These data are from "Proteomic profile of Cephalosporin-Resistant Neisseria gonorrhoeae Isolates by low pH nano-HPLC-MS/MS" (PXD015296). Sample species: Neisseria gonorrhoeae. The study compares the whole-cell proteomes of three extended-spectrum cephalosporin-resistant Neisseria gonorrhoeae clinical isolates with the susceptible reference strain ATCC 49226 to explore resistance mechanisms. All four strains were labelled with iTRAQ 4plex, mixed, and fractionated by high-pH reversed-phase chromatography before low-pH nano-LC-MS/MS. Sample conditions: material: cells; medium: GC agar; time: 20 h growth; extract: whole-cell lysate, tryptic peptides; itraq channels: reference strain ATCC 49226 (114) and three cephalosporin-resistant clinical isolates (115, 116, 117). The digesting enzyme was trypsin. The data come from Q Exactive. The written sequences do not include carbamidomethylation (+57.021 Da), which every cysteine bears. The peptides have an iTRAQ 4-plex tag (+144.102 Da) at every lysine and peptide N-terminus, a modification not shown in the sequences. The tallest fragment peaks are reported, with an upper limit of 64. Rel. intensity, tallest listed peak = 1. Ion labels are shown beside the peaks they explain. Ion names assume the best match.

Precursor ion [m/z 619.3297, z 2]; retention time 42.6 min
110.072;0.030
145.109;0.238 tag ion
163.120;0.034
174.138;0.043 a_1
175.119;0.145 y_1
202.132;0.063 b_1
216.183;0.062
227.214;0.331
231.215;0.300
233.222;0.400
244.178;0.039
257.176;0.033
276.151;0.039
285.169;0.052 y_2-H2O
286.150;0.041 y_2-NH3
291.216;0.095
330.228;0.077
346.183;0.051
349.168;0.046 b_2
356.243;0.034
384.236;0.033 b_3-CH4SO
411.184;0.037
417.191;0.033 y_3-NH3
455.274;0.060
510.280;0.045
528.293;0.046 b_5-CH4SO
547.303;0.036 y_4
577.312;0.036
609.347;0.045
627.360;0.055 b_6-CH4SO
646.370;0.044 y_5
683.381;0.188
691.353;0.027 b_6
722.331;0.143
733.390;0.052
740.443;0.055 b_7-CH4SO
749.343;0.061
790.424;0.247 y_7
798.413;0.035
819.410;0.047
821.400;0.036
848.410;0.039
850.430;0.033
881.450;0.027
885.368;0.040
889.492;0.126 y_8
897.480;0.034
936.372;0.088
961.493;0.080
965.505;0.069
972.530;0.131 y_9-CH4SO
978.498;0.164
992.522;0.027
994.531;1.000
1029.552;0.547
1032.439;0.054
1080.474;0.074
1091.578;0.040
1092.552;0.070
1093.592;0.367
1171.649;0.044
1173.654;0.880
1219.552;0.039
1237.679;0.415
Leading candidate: GM(+15.99)VGSVLMQR
Match probability: 90%
Mods: oxidation on M2
Precursor mass error: +0.6 ppm
Bond coverage: 6 of 9
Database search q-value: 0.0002
Observed mass: 1236.645 Da
Order not shown by the fragments: G4-S5, L7-Q9